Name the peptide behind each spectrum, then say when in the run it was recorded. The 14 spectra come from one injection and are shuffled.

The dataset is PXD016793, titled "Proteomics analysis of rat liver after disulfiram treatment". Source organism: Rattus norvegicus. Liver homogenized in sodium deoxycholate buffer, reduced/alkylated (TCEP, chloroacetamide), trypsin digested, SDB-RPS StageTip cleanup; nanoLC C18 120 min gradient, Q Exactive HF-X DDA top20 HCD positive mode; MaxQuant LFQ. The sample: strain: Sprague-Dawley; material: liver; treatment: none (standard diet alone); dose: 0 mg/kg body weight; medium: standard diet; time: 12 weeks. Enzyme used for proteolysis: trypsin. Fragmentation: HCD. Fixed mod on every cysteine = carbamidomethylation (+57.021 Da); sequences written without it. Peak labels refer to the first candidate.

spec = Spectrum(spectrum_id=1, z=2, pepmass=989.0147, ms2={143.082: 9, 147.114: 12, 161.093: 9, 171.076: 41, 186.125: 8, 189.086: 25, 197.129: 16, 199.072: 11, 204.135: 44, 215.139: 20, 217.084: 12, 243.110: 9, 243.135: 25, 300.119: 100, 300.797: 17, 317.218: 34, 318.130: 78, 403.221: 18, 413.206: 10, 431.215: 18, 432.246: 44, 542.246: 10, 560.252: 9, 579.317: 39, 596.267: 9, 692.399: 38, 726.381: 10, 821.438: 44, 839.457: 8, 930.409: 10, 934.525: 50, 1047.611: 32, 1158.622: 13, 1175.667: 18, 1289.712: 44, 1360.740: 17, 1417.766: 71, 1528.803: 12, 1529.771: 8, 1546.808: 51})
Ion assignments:
m/z 147.114: y1 +K
m/z 204.135: y2 +G
m/z 317.218: y3 +L
m/z 432.246: y4 +D
m/z 579.317: y5 +F
m/z 692.399: y6 +L
m/z 821.438: y7 +E
m/z 934.525: y8 +L
m/z 1047.611: y9 +L
m/z 1175.667: y10 +Q
m/z 1289.712: y11 +N
m/z 1360.740: y12 +A
m/z 1417.766: y13 +G
m/z 1546.808: y14 +E
m/z 189.086: b2 +TS
m/z 318.130: b3 +E
m/z 431.215: b4 +I
m/z 560.252: b5 +E
m/z 930.409: b9
m/z 186.125: y2-H2O
m/z 1528.803: y14-H2O
m/z 1529.771: y14-NH3
m/z 171.076: b2-H2O
m/z 300.119: b3-H2O
m/z 413.206: b4-H2O
m/z 542.246: b5-H2O
m/z 161.093: a2
m/z 403.221: a4
m/z 199.072: int. SE-H2O
m/z 215.139: int. EI-CO
m/z 217.084: int. SE
m/z 243.110: int. NQ
m/z 243.135: int. EI
Call: TSEIEGANQLLELFDLGK
Certainty: 0.99
RT: 135.8 min

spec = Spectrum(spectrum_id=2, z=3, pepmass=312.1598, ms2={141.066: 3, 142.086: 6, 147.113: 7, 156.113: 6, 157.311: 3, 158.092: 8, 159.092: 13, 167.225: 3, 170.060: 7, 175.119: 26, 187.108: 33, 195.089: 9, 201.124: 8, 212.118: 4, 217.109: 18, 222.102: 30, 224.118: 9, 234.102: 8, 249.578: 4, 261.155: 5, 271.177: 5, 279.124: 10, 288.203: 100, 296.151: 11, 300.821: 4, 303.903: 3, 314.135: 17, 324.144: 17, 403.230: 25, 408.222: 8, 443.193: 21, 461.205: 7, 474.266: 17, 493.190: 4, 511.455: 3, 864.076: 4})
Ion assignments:
m/z 175.119: y1 +R
m/z 288.203: y2 +L
m/z 403.230: y3 +D
m/z 474.266: y4 +A
m/z 324.144: b2 +HW
m/z 461.205: b3 +H
m/z 158.092: y1-NH3
m/z 271.177: y2-NH3
m/z 443.193: b3-H2O
m/z 222.102: b3-H2O^2
m/z 296.151: a2
m/z 159.092: immonium W
Call: HWHADLR
Certainty: 0.99
RT: 33.5 min

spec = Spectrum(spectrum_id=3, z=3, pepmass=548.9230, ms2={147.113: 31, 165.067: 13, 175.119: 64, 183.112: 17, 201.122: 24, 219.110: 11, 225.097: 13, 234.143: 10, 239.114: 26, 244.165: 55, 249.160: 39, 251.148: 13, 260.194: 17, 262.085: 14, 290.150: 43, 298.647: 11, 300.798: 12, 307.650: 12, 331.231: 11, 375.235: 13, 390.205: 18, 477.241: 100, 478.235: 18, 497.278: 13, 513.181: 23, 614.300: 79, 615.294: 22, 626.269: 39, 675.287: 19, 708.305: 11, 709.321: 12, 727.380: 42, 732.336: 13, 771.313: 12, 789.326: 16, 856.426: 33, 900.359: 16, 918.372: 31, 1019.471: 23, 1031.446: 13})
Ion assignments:
m/z 175.119: y1 +R
m/z 390.205: y3 +SQ
m/z 477.241: y4 +S
m/z 614.300: y5 +H
m/z 307.650: y5^2
m/z 727.380: y6 +L
m/z 856.426: y7 +E
m/z 1019.471: y8 +Y
m/z 239.114: b2 +HT
m/z 513.181: b4 +CN
m/z 626.269: b5 +L
m/z 789.326: b6 +Y
m/z 918.372: b7 +E
m/z 1031.446: b8 +L
m/z 298.647: y5-H2O^2
m/z 615.294: y10-NH3^2
m/z 771.313: b6-H2O
m/z 900.359: b7-H2O
m/z 225.097: int. HS
m/z 251.148: int. LH
m/z 262.085: int. TC
Call: HTCNLYELHSSQR
Certainty: 0.99
RT: 42.6 min

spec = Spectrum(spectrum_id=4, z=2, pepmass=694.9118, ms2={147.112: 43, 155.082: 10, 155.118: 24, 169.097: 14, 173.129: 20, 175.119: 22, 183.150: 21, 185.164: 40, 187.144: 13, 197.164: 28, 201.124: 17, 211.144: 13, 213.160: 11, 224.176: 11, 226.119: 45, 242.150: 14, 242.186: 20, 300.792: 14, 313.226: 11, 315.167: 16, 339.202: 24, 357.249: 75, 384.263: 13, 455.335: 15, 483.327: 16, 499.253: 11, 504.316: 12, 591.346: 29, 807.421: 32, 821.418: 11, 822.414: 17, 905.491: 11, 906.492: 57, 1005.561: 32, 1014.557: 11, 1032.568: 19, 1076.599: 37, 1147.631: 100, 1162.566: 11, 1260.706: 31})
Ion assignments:
m/z 147.112: y1 +K
m/z 357.249: y3 +PL
m/z 504.316: y4 +F
m/z 591.346: y5 +S
m/z 807.421: y7 +TD
m/z 906.492: y8 +V
m/z 1005.561: y9 +V
m/z 1076.599: y10 +A
m/z 1147.631: y11 +A
m/z 1260.706: y12 +I
m/z 242.186: b2 +KI
m/z 313.226: b3 +A
m/z 384.263: b4 +A
m/z 483.327: b5 +V
m/z 1032.568: b10
m/z 224.176: b2-H2O
m/z 1014.557: b10-H2O
m/z 455.335: a5
m/z 173.129: int. VT-CO
m/z 183.150: int. PL-CO
m/z 201.124: int. VT
m/z 211.144: int. PL
m/z 242.150: int. AAV
Call: KIAAVVTDSFPLK
Certainty: 0.99
RT: 96.4 min

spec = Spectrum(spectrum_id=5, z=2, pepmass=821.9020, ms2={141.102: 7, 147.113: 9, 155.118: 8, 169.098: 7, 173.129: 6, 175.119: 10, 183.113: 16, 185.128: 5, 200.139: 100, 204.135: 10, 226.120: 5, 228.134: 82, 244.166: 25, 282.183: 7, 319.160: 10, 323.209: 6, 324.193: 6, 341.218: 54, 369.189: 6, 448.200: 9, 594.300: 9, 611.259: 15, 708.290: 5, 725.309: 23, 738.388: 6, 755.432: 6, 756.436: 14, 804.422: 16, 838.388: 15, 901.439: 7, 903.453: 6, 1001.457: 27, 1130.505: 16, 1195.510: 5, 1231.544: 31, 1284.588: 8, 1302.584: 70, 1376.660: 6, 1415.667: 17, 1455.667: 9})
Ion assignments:
m/z 147.113: y1 +K
m/z 204.135: y2 +G
m/z 319.160: y3 +D
m/z 448.200: y4 +E
m/z 611.259: y5 +Y
m/z 725.309: y6 +N
m/z 838.388: y7 +L
m/z 1001.457: y8 +Y
m/z 1130.505: y9 +E
m/z 1231.544: y10 +T
m/z 1302.584: y11 +A
m/z 1415.667: y12 +I
m/z 228.134: b2 +NL
m/z 341.218: b3 +I
m/z 708.290: y6-NH3
m/z 1284.588: y11-H2O
m/z 323.209: b3-H2O
m/z 324.193: b3-NH3
m/z 200.139: a2
m/z 185.128: int. IA
Call: NLIATEYLNYEDGK
Certainty: 0.99
RT: 103.5 min

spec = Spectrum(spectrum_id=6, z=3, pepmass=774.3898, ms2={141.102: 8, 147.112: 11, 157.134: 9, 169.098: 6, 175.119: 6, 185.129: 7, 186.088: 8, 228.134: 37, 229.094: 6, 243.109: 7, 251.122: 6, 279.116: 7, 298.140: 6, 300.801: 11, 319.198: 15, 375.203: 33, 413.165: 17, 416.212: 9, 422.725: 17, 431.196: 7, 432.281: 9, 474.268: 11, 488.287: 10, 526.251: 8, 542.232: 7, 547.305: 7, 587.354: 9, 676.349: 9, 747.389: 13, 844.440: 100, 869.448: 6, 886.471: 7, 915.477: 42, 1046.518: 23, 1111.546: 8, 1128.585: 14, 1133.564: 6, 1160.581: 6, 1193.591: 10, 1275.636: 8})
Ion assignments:
m/z 147.112: y1 +K
m/z 319.198: y3 +TA
m/z 432.281: y4 +I
m/z 547.305: y5 +D
m/z 676.349: y6 +E
m/z 747.389: y7 +A
m/z 844.440: y8 +P
m/z 422.725: y8^2
m/z 915.477: y9 +A
m/z 1046.518: y10 +M
m/z 1193.591: y11 +F
m/z 228.134: b2 +IN
m/z 375.203: b3 +F
m/z 488.287: b4 +L
m/z 587.354: b5 +V
m/z 886.471: b8 +NNA
m/z 1128.585: b11 +GGQ
m/z 1275.636: b12 +F
m/z 869.448: b8-NH3
m/z 1111.546: b11-NH3
m/z 141.102: int. AP-CO
m/z 169.098: int. AP
m/z 186.088: int. NA
m/z 229.094: int. NN
m/z 243.109: int. NAG
m/z 251.122: int. FM-CO
m/z 279.116: int. FM
m/z 298.140: int. PAE
m/z 413.165: int. PAED
m/z 474.268: int. NFLV
m/z 526.251: int. PAEDI
Call: INFLVNNAGGQFMAPAEDITAK
Certainty: 0.99
RT: 133.6 min

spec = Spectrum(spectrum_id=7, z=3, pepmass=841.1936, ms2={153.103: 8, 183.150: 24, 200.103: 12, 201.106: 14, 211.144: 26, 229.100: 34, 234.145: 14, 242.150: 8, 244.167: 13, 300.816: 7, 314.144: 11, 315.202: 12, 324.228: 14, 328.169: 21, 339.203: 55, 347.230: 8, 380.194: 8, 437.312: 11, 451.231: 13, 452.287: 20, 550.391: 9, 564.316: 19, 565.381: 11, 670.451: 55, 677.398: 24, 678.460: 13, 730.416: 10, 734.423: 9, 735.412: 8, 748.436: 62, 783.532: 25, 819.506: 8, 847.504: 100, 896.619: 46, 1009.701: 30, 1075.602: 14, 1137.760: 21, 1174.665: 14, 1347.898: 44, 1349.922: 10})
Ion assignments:
m/z 234.145: y2 +SK
m/z 347.230: y3 +I
m/z 670.451: y6 +PLL
m/z 783.532: y7 +L
m/z 896.619: y8 +I
m/z 1009.701: y9 +I
m/z 1137.760: y10 +Q
m/z 1347.898: y12 +PL
m/z 380.194: b3 +EHL
m/z 451.231: b4 +A
m/z 564.316: b5 +L
m/z 677.398: b6 +L
m/z 339.203: b6^2
m/z 748.436: b7 +A
m/z 847.504: b8 +V
m/z 1075.602: b10 +PM
m/z 1174.665: b11 +V
m/z 819.506: a8
m/z 183.150: int. PL-CO
m/z 201.106: int. PM-CO
m/z 211.144: int. PL
m/z 229.100: int. PM
m/z 242.150: int. LQ
m/z 324.228: int. ILP
m/z 328.169: int. VPM
m/z 437.312: int. IILP
m/z 452.287: int. PLQI
m/z 678.460: int. PLQIIL
Call: EHLALLAVPMVPLQIILPLLISK
Certainty: 0.98
RT: 137.1 min

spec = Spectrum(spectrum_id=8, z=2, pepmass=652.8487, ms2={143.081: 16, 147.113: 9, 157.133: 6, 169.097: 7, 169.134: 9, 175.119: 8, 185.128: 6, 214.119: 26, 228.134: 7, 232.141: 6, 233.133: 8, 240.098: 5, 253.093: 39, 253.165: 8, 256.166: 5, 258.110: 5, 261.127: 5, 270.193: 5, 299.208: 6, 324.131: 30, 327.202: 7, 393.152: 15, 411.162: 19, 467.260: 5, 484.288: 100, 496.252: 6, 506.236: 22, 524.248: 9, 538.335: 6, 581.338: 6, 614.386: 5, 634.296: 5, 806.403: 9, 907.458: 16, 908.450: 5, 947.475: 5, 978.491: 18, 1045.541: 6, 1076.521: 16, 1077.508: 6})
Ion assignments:
m/z 147.113: y1 +K
m/z 806.403: y7
m/z 907.458: y8 +T
m/z 978.491: y9 +A
m/z 143.081: b2 +AA
m/z 214.119: b3 +A
m/z 327.202: b4 +L
m/z 299.208: a4
m/z 256.166: int. AAL
Call: AAALATGCTVEIK
Certainty: 0.99
RT: 72.8 min

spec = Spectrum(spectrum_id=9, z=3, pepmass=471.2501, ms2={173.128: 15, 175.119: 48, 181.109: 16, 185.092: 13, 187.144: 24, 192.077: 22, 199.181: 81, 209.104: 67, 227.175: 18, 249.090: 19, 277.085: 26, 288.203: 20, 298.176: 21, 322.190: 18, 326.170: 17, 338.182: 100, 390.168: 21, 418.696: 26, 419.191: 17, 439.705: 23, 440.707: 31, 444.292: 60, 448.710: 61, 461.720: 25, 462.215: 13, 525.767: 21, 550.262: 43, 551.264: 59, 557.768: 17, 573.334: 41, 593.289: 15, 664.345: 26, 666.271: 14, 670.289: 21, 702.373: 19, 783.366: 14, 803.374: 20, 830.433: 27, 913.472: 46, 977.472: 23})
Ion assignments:
m/z 175.119: y1 +R
m/z 288.203: y2 +I
m/z 444.292: y4 +GV
m/z 573.334: y5 +E
m/z 702.373: y6 +E
m/z 830.433: y7 +Q
m/z 977.472: y8 +M(ox)
m/z 557.768: y9^2 +H
m/z 593.289: y10^2 +A
m/z 227.175: b2 +LL
m/z 913.472: y8-CH4SO
m/z 525.767: y9-CH4SO^2
m/z 199.181: a2
m/z 322.190: int. LAH
Call: LLAHM(ox)QEEGVIR
Certainty: 0.99
RT: 53.2 min

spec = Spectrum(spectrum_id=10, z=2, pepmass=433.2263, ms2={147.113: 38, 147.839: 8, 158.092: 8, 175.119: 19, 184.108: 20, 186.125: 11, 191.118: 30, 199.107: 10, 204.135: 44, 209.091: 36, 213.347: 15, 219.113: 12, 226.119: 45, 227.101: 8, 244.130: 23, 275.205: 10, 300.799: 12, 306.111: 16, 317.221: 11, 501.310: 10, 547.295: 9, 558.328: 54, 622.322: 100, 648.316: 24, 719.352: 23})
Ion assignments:
m/z 147.113: y1 +K
m/z 204.135: y2 +G
m/z 317.221: y3 +L
m/z 622.322: y6 +GTM(ox)
m/z 244.130: b2 +DK
m/z 719.352: b7
m/z 186.125: y2-H2O
m/z 547.295: y5-H2O
m/z 558.328: y6-CH4SO
m/z 226.119: b2-H2O
m/z 227.101: b2-NH3
m/z 306.111: int. GTM(ox)
Call: DKGTM(ox)LGK
Certainty: 0.95
RT: 19.0 min

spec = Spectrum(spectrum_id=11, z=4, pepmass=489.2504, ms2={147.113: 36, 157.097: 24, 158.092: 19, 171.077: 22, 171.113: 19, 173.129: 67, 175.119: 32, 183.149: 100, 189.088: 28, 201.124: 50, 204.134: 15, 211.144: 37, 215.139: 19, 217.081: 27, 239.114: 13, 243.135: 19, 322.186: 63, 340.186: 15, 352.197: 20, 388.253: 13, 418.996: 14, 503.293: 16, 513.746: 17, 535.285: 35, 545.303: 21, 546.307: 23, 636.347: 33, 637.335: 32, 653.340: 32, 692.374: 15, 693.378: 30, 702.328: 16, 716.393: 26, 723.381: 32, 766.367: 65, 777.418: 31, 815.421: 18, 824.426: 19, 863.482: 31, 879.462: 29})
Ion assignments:
m/z 147.113: y1 +K
m/z 636.347: y5
m/z 723.381: y6 +S
m/z 824.426: y7 +T
m/z 513.746: y9^2 +SD
m/z 217.081: b2 +TD
m/z 702.328: b6
m/z 815.421: b7 +I
m/z 189.088: a2
Call: TDLEKDIISDTSGEFRK
Certainty: 0.99
Probable co-eluting peptide: THLPGFVEQAGALK, 3+, precursor 489.94. Ions: b2 239.114, b3 352.197, y4 388.253, b6 653.340, y7 716.393
RT: 90.1 min

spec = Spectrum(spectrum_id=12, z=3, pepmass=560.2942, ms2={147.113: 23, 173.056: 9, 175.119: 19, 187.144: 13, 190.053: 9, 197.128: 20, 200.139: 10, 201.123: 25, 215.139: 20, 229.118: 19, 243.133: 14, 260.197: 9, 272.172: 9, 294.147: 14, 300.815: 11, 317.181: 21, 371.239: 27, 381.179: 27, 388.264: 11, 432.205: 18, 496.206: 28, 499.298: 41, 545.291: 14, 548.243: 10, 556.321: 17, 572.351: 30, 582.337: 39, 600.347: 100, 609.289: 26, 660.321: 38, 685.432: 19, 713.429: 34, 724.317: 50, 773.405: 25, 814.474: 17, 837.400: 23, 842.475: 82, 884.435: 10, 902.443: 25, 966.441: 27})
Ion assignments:
m/z 147.113: y1 +K
m/z 294.147: y2 +M(ox)
m/z 381.179: y3 +S
m/z 496.206: y4 +D
m/z 609.289: y5 +L
m/z 724.317: y6 +D
m/z 837.400: y7 +I
m/z 966.441: y8 +E
m/z 371.239: b3 +RTL
m/z 499.298: b4 +Q
m/z 600.347: b5 +T
m/z 713.429: b6 +L
m/z 842.475: b7 +E
m/z 317.181: y3-CH4SO
m/z 432.205: y4-CH4SO
m/z 545.291: y5-CH4SO
m/z 660.321: y6-CH4SO
m/z 773.405: y7-CH4SO
m/z 902.443: y8-CH4SO
m/z 582.337: b5-H2O
m/z 572.351: a5
m/z 685.432: a6
m/z 814.474: a7
m/z 187.144: int. TL-CO
m/z 197.128: int. TL-H2O
m/z 201.123: int. ID-CO
m/z 215.139: int. TL
m/z 229.118: int. ID
m/z 243.133: int. LE
Call: RTLQTLEIDLDSM(ox)K
Certainty: 0.99
RT: 89.2 min

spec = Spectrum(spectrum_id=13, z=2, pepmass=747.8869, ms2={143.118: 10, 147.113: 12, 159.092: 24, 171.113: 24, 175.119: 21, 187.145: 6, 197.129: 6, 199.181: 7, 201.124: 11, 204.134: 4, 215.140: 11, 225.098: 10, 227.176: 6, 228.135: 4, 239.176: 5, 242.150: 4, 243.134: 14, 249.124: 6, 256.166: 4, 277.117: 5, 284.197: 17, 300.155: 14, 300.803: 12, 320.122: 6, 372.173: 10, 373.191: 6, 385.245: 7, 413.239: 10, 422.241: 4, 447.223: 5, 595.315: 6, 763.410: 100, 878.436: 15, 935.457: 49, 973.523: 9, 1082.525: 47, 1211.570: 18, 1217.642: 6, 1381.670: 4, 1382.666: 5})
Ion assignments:
m/z 175.119: y1 +R
m/z 595.315: y5
m/z 763.410: y7 +PA
m/z 878.436: y8 +D
m/z 935.457: y9 +G
m/z 1082.525: y10 +F
m/z 1211.570: y11 +E
m/z 1381.670: y13 +GL
m/z 171.113: b2 +LG
m/z 284.197: b3 +L
m/z 413.239: b4 +E
m/z 143.118: a2
m/z 385.245: a4
m/z 215.140: int. LE-CO
m/z 243.134: int. LE
m/z 249.124: int. EF-CO
m/z 277.117: int. EF
m/z 300.155: int. GLE
m/z 320.122: int. FGD
m/z 447.223: int. GLEF
m/z 1382.666: y13 13C
Call: LGLEFGDPASSVFR
Certainty: 0.99
RT: 128.4 min

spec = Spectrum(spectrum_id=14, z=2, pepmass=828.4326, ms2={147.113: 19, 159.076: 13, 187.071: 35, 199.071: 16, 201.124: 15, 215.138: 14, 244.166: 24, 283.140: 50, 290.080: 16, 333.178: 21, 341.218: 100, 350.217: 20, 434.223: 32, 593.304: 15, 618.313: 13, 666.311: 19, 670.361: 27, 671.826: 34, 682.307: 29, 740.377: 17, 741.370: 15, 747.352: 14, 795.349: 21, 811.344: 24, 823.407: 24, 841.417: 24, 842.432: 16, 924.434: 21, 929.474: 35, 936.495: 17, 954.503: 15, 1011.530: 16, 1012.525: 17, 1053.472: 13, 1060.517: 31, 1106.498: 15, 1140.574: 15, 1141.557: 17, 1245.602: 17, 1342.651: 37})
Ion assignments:
m/z 147.113: y1 +K
m/z 244.166: y2 +P
m/z 341.218: y3 +P
m/z 670.361: y6 +PMT
m/z 929.474: y9 +TGT
m/z 1060.517: y10 +M
m/z 1245.602: y12 +GQ
m/z 1342.651: y13 +P
m/z 671.826: y13^2
m/z 201.124: b2 +IS
m/z 283.140: int. PGQ
Call: ISLPGQMTGTPMTPPK
Certainty: 0.99
Probable co-eluting peptide: VIHNEFTLGEECELETM(ox)TGEK, 3+, precursor 828.04. Ions: y3 333.178, b3 350.217, y4 434.223, b5 593.304, y6 682.307, b6 740.377, b7 841.417, y8 924.434, b8 954.503, b9 1011.530, y9 1053.472, b10 1140.574
RT: 102.5 min